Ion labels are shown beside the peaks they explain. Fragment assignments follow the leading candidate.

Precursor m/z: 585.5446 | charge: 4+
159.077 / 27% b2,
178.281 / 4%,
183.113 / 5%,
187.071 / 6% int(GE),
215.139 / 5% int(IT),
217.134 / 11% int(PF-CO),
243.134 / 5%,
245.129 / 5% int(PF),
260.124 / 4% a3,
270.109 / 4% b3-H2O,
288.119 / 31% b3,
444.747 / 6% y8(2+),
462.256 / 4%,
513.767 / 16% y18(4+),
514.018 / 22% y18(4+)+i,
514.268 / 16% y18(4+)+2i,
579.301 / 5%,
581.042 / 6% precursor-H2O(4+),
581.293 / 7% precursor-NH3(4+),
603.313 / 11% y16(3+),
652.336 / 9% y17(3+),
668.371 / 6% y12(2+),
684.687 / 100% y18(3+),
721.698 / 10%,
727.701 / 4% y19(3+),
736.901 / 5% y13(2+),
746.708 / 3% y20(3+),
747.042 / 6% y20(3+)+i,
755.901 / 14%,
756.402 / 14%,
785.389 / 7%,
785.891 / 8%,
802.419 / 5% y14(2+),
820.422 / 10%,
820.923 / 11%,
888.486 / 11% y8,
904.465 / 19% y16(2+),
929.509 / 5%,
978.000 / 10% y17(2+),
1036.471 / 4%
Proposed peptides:
#1 TGEPFGFMHYGVKPDIITMAK, 90%
Matched intensity: 77%
Bonds covered: 9 of 20
Protein match: Uncharacterized aminotransferase YhxA (yhxA, P33189)
Residues: 263-283
Neutral mass: 2338.149 Da
Residues the ladder does not order: G6-F7, Y10-K13, P14-K21

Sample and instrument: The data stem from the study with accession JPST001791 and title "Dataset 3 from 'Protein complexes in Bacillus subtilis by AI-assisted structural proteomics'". organism=Bacillus subtilis subsp. subtilis str. 168. Cells crosslinked in suspension with DSSO, lysed; soluble proteome fractionated by protein SEC into pools; tryptic digestion; crosslinked peptides enriched by SCX and separated by peptide SEC; Orbitrap Fusion Lumos or Q Exactive HF LC-MS/MS. Sample details: strain: 168; material: cells, soluble proteome; treatment: in-cell crosslinking with DSSO; extract: crosslinked peptides enriched by cation exchange and size exclusion chromatography. The sample was digested using trypsin. Which instrument? Orbitrap Fusion Lumos.